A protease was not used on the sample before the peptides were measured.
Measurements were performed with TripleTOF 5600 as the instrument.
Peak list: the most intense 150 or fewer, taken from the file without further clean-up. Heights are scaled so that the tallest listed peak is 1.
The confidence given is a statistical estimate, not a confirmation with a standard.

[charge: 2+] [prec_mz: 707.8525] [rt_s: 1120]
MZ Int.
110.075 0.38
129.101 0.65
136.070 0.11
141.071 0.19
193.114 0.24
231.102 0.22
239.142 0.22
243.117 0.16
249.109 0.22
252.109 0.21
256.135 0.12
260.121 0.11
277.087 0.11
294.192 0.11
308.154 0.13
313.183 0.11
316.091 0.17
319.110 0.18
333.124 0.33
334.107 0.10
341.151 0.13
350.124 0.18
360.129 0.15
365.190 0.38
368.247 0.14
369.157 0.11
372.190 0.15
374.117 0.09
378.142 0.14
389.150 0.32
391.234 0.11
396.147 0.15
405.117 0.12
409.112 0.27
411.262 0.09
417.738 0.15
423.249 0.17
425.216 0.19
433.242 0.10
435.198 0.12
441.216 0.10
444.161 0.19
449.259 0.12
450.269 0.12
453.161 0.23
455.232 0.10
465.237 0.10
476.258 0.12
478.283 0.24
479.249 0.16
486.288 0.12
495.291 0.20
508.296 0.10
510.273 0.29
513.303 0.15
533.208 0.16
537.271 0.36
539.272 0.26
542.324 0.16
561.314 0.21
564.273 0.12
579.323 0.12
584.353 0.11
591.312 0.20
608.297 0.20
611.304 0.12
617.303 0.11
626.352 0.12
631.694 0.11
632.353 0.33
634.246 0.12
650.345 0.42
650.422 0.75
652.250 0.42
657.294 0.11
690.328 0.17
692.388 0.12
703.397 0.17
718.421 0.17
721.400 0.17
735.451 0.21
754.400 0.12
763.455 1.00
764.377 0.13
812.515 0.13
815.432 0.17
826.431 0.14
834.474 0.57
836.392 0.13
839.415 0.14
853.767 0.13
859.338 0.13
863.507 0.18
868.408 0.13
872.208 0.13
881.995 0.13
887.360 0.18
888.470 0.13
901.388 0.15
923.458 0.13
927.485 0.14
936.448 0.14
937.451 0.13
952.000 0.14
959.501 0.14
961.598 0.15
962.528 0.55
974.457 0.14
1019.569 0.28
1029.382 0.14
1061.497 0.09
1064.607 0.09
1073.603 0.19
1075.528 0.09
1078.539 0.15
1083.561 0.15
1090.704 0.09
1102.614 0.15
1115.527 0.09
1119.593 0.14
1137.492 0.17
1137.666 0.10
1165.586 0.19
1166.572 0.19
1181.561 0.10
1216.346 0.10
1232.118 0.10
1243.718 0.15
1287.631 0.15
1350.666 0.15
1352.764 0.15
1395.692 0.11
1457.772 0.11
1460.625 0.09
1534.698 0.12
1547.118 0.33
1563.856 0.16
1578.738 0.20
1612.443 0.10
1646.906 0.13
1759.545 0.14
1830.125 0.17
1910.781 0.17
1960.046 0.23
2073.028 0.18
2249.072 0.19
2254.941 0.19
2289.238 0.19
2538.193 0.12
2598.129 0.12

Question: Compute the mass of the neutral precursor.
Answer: Applying (m/z − 1.00728) × 2 yields 1413.690 Da.

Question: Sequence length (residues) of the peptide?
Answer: Number of residues: 14.

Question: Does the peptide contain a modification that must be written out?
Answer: Yes, the peptide is modified: oxidation on M12.

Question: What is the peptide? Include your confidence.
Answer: HGGIITAIAQGM(ox)ET (99%)

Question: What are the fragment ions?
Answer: 249.109: y2, 396.147: y3, 453.161: y4, 652.250: y6, 836.392: y8, 252.109: b3, 365.190: b4, 478.283: b5, 579.323: b6, 763.455: b8, 834.474: b9, 417.738: b9²⁺, 962.528: b10, 1019.569: b11, 231.102: y2-H2O, 634.246: y6-H2O, 561.314: b6-H2O, 632.353: b7-H2O, 735.451: a8, 333.124: internal QGM(ox), 334.107: internal GM(ox)E

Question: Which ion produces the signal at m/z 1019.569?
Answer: m/z 1019.569 is due to b11, that is, the first 11 residues (HGGIITAIAQG), charge 1+.

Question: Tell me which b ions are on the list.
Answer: b3, b4, b5, b6, b8, b9, b10 and b11.